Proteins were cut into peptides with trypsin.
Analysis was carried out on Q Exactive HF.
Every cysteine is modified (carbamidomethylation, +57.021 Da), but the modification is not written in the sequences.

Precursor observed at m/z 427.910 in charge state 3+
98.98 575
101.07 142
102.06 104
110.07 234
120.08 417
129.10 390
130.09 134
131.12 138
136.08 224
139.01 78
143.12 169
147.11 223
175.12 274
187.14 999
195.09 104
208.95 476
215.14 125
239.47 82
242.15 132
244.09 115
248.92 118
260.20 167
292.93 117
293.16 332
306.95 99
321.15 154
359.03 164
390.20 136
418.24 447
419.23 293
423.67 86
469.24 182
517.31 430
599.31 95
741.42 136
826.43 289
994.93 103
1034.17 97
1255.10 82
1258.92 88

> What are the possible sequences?
TLLQNISHDLK - near certain

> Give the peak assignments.
101.07 [imm. Q], 110.07 [imm. H], 129.10 [y1-H2O], 130.09 [y1-NH3], 147.11 [y1], 187.14 [a2], 215.14 [b2], 260.20 [y2], 469.24 [y8-NH3++], 599.31 [y5], 826.43 [y7]

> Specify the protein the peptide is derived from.
histidine kinase (BATR1942_14420, A0ABM5M186), residues 243 to 253.

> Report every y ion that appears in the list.
y1, y2, y5 and y7.